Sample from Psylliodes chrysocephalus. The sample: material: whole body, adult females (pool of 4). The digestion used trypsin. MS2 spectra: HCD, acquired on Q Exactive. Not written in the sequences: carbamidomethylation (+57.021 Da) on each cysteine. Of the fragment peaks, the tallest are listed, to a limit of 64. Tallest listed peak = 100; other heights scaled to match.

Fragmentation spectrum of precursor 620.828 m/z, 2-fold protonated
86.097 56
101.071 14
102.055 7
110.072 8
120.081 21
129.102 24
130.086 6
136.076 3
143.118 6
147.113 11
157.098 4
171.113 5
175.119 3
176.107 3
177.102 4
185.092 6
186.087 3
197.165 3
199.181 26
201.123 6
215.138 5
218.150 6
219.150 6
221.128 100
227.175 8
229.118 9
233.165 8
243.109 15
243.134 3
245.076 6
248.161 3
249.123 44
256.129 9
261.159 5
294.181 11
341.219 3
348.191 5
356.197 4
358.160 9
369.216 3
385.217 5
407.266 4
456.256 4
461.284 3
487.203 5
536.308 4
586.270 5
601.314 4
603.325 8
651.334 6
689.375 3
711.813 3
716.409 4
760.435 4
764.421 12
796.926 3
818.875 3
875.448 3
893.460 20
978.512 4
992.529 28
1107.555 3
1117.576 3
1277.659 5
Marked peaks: 147.11: y1 +K | 294.18: y2 +F | 407.27: y3 +I | 536.31: y4 +E | 651.33: y5 +D | 764.42: y6 +L | 893.46: y7 +E | 992.53: y8 +V | 249.12: b2 +TF | 348.19: b3 +V | 129.10: y1-H2O | 130.09: y1-NH3 | 875.45: y7-H2O | 221.13: a2 | 201.12: internal VE-CO | 215.14: internal EL-CO | 229.12: internal VE | 233.17: internal IF-CO | 243.13: internal EL | 245.08: internal DE | 261.16: internal IF | 358.16: internal ELD | 487.20: internal ELDE | 86.10: Imm-L/I | 102.06: Imm-E | 120.08: Imm-F
Peptide call: TFVELDEIFK
How sure: 99%
Modifications: none
Elemental formula: C59H89N11O18
Cleavages seen: 8 of 9
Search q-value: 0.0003
Protein: Carboxylic ester hydrolase (PSYICH_LOCUS3523, A0A9P0CM68)
Protein positions: 284-293
Species: Psylliodes chrysocephalus
Neutral mass: 1239.641 Da
Stretches of unproven order: T1-F2
Further peaks fit a co-eluting peptide: LLGGQIGLEDFIFAHTK (3+), giving 227.18: b2 | 248.16: y2 | 341.22: b4 | 385.22: y3 | 456.26: y4 | 603.33: y5 | 716.41: y6 | 1277.66: y11